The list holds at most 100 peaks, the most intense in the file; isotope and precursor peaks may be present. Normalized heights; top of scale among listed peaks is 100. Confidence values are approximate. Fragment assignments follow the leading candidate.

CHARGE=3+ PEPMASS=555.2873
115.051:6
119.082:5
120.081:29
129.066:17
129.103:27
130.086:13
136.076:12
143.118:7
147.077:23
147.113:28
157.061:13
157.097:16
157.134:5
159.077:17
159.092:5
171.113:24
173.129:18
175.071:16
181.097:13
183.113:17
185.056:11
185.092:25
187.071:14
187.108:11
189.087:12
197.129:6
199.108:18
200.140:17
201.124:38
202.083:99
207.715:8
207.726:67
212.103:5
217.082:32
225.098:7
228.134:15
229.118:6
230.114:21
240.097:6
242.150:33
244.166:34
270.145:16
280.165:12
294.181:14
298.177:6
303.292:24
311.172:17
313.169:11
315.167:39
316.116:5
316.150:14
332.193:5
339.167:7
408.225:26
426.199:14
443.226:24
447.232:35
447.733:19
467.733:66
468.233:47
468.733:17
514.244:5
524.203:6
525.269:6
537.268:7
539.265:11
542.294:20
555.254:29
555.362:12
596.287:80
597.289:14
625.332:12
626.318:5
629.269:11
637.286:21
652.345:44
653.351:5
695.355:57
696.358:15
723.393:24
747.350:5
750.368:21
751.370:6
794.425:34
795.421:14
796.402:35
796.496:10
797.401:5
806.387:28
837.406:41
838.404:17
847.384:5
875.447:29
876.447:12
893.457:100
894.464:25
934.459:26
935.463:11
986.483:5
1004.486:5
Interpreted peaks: 147.113: y1, 294.181: y2, 408.225: y3, 539.265: y4, 596.287: y5, 695.355: y6, 796.402: y7, 893.457: y8, 447.232: y8 2+, 202.083: b2, 315.167: b3, 443.226: b4, 542.294: b5, 129.103: y1-H2O, 130.086: y1-NH3, 875.447: y8-H2O, 1004.486: y9-NH3, 185.056: b2-NH3, 426.199: b4-NH3, 525.269: b5-NH3, 625.332: b6-H2O, 626.318: b6-NH3, 280.165: internal PTV-H2O, 298.177: internal PTV, 120.081: immonium F, 447.733: y8 2+ M+1, 597.289: y5 M+1, 696.358: y6 M+1, 797.401: y7 M+1, 876.447: y8-H2O M+1, 894.464: y8 M+1
Top hit: SNLQVTQPTVGMNFK, 99%
Modified residues: none; Calculated monoisotopic mass: 1662.8399 Da; Error: +0.1 ppm; Backbone bonds with an ion: 12 of 14; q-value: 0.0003; Cleavage: one end was not made by the enzyme; Residues whose order the peaks leave open: S1-N2, T6-Q7

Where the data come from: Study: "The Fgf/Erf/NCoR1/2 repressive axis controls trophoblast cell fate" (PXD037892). This sample is of Mus musculus origin. Protease used: trypsin. Acquired with HCD fragmentation.